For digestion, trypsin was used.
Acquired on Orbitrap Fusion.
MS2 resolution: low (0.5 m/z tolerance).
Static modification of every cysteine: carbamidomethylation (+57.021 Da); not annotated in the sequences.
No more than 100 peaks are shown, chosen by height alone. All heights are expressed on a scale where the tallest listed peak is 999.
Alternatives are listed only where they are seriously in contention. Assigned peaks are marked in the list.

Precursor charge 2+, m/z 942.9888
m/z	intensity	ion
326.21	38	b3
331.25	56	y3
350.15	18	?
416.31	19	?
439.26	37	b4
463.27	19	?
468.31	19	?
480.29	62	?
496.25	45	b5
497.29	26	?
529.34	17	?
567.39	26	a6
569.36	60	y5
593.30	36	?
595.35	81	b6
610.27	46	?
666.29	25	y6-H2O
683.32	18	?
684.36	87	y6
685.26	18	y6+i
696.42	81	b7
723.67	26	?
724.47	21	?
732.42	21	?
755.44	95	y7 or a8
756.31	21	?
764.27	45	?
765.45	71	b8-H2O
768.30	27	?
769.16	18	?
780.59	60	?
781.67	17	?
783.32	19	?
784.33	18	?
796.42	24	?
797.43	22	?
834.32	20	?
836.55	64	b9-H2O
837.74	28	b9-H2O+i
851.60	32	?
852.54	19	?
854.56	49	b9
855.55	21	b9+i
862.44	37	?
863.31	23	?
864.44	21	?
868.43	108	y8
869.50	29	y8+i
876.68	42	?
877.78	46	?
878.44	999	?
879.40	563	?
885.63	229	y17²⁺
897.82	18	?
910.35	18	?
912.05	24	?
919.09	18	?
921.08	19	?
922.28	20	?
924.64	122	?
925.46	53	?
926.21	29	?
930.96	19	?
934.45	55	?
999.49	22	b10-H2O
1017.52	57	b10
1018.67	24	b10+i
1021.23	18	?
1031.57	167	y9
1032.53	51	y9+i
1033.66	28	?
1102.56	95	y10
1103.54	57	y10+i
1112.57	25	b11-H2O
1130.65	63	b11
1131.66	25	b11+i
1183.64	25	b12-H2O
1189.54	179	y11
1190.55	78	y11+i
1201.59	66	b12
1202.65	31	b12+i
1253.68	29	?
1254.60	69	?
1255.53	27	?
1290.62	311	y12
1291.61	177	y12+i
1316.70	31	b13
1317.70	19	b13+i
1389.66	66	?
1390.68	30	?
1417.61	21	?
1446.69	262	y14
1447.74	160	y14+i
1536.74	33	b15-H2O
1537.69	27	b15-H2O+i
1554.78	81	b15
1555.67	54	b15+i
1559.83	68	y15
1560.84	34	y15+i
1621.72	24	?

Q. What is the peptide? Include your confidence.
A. DPILGVTSAYLADTHPSK (very strong)

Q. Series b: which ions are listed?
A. b3, b4, b5, b6, b7, b9, b10, b11, b12, b13 and b15.

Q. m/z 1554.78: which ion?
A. At m/z 1554.78 the ion is b15, which denotes the first 15 residues (DPILGVTSAYLADTH), charge 1+.

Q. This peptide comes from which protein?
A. Aspartate aminotransferase (KP509_02G087300, A0A8T2VC47), residues 49 to 66.